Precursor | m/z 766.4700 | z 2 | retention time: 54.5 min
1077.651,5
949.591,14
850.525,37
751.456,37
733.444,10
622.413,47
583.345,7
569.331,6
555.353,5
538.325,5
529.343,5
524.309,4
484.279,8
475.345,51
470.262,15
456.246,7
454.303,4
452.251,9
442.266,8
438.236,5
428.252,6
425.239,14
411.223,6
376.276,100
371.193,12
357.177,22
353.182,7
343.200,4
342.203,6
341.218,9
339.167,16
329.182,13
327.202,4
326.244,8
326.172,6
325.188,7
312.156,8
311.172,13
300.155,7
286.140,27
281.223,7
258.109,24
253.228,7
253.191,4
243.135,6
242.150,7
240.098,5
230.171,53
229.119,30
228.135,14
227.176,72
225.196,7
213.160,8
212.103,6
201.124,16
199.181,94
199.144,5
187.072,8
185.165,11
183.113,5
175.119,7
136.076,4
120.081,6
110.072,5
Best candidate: LIVEGAVVEFVK[TMT6plex] (0.99)
Mods: a TMT 6/10/11-plex tag on K12
Formula: C70[13C]4H123N14[15N]O19
Calculated mass: 1530.9224 Da
Share of listed intensity explained: 73%
Bonds covered: 9 of 11
Protein match: Titin (Ttn, A2ASS6)
Location: 2266-2277
Protein's organism: Mus musculus
Measured neutral mass: 1530.925 Da
Order not shown by the fragments: G5-A6
Ion assignments: 376.276 = y1 | 199.181 = a2 | 227.176 = b2 | 230.171 = intact tag | 475.345 = y2 | 622.413 = y3 | 850.525 = y5 | 751.456 = y4 | 229.119 = internal VE | 286.140 = internal VEG | 258.109 = internal EGA | 357.177 = internal VEGA | 201.124 = internal VE-CO | 949.591 = y6 | 228.135 = internal GAV | 185.165 = internal IV-CO | 733.444 = y4-H2O | 187.072 = internal EG | 326.244 = b3 | 213.160 = internal IV | 583.345 = b6 | 120.081 = imm F | 342.203 = internal IVE | 1077.651 = y8 | 199.144 = internal VV | 555.353 = a6 | 240.098 = internal EGA-H2O | 327.202 = internal GAVV

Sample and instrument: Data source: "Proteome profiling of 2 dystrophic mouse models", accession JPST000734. The sample under study is from Mus musculus. Recorded for this sample: strain: C57BL/6 background; material: tibialis anterior muscle; health: mixed: healthy and Duchenne muscular dystrophy models; time: 16 weeks of age; multiplexed genotypes: wild type, mdx, mdx52 (3 mice each); fraction: IEF fraction 52. Digested with trypsin. Acquisition: HCD on Q Exactive.